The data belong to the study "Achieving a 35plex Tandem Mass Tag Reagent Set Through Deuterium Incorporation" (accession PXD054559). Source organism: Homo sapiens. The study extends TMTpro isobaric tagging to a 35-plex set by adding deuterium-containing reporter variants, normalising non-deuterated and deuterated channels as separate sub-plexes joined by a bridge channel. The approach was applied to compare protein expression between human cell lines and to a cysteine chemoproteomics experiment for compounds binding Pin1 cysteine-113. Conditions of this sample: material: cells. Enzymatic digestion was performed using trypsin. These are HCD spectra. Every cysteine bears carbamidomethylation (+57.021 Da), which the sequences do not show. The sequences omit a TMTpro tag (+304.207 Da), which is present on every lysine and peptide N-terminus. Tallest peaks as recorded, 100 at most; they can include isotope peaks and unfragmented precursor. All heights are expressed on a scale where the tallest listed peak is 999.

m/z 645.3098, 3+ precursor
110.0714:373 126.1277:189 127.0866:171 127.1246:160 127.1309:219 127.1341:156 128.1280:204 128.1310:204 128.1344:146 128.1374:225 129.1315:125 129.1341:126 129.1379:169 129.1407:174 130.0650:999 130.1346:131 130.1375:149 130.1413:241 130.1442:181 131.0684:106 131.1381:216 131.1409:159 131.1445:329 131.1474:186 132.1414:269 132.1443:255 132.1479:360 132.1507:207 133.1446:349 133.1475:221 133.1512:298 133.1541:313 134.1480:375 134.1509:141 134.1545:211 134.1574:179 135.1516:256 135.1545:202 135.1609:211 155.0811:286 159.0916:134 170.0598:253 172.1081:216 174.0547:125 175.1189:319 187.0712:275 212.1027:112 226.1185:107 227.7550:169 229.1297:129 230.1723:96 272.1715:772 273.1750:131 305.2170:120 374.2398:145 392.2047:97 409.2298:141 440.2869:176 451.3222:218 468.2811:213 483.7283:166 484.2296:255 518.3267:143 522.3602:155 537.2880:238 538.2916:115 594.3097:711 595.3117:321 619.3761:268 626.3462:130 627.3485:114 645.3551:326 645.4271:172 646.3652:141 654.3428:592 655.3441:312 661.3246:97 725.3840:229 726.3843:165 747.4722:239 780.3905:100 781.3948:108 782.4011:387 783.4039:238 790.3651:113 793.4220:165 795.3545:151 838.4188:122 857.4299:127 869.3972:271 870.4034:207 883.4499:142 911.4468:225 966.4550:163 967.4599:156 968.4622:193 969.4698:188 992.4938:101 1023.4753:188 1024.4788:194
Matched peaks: 175.1189 (y1); 272.1715 (y2); 409.2298 (y3); 537.2880 (y5); 594.3097 (y6); 869.3972 (y8); 966.4550 (y9); 483.7283 (y9++); 1023.4753 (y10); 468.2811 (b1); 654.3428 (b3); 725.3840 (b4); 782.4011 (b5); 911.4468 (b6); 968.4622 (b7); 392.2047 (y3-NH3); 795.3545 (y7-NH3); 440.2869 (a1); 626.3462 (a3); 883.4499 (a6); 967.4599 (parent++); 127.0866 (internal GP-CO); 155.0811 (internal GP); 187.0712 (internal GE); 212.1027 (internal GPG); 110.0714 (immonium H); 159.0916 (immonium W); 305.2170 (cleaved tag); 126.1277 (reporter ion); 127.1246 (reporter ion); 127.1309 (reporter ion); 127.1341 (reporter ion); 128.1280 (reporter ion); 128.1310 (reporter ion); 128.1344 (reporter ion); 128.1374 (reporter ion); 129.1315 (reporter ion); 129.1341 (reporter ion); 129.1379 (reporter ion); 129.1407 (reporter ion); 130.1346 (reporter ion); 130.1375 (reporter ion); 130.1413 (reporter ion); 130.1442 (reporter ion); 131.1381 (reporter ion); 131.1409 (reporter ion); 131.1445 (reporter ion); 131.1474 (reporter ion); 132.1414 (reporter ion); 132.1443 (reporter ion); 132.1479 (reporter ion); 132.1507 (reporter ion); 133.1446 (reporter ion); 133.1475 (reporter ion); 133.1512 (reporter ion); 133.1541 (reporter ion); 134.1480 (reporter ion); 134.1509 (reporter ion); 134.1545 (reporter ion); 134.1574 (reporter ion); 135.1516 (reporter ion); 135.1545 (reporter ion); 135.1609 (reporter ion); 273.1750 (y2 13C); 538.2916 (y5 13C); 595.3117 (y6 13C); 655.3441 (b3 13C); 726.3843 (b4 13C); 783.4039 (b5 13C); 870.4034 (y8 13C); 969.4698 (b7 13C); 1024.4788 (y10 13C)
Best match: YGEAGEGPGW[+31.9898]GGAHPR, 90%
Error: +1.9 ppm | Share of listed intensity explained: 76% | Bond coverage: 12 of 15 | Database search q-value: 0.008 | Protein's organism: Homo sapiens | Neutral mass: 1932.908 Da